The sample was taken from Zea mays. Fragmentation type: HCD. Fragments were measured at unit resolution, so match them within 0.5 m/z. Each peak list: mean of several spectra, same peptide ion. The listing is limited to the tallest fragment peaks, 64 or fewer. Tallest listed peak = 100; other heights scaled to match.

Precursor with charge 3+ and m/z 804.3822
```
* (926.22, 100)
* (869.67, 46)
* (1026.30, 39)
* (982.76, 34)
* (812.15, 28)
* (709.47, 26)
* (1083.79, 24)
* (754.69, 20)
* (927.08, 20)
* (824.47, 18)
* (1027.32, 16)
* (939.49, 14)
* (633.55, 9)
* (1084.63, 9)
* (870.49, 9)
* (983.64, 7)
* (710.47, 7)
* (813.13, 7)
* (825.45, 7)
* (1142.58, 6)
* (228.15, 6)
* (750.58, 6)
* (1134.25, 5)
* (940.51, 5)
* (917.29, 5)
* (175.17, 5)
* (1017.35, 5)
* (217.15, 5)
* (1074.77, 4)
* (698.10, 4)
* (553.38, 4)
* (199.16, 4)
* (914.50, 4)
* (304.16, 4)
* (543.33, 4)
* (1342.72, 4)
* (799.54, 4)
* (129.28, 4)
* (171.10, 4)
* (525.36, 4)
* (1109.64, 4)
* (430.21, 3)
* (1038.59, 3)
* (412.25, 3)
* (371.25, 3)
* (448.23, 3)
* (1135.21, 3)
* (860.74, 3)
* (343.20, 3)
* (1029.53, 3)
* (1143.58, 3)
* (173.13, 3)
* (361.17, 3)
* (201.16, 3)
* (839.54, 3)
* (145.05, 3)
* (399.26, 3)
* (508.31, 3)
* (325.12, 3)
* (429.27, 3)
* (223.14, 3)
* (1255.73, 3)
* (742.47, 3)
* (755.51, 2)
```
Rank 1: GSTDSILDDLERAVDDGVNTYR [very high]
PTMs: none
Formula: C99H159N29O41
Calculated mass: 2410.1248 Da
Share of listed intensity explained: 71%
Order not fixed by the main ion series: G1-S2, G17-V18, N19-Y21
Peaks accounted for: y16^2+ 926.22; y15^2+ 869.67; y18^2+ 1026.30; y17^2+ 982.76; y14^2+ 812.15; y6 709.47; y19^2+ 1083.79; y13^2+ 754.69; y7 824.47; y8 939.49; y11^2+ 633.55; y6 isotope 710.47; y7 isotope 825.45; b3-H2O 228.15; y20^2+ 1134.25; y8 isotope 940.51; y1 175.17; y12^2+ 698.10; y4 553.38; b6-H2O 543.33; y10 1109.64; b5-H2O 430.21; y9 1038.59; b5 448.23; b4-H2O 343.20; b4 361.17; b2 145.05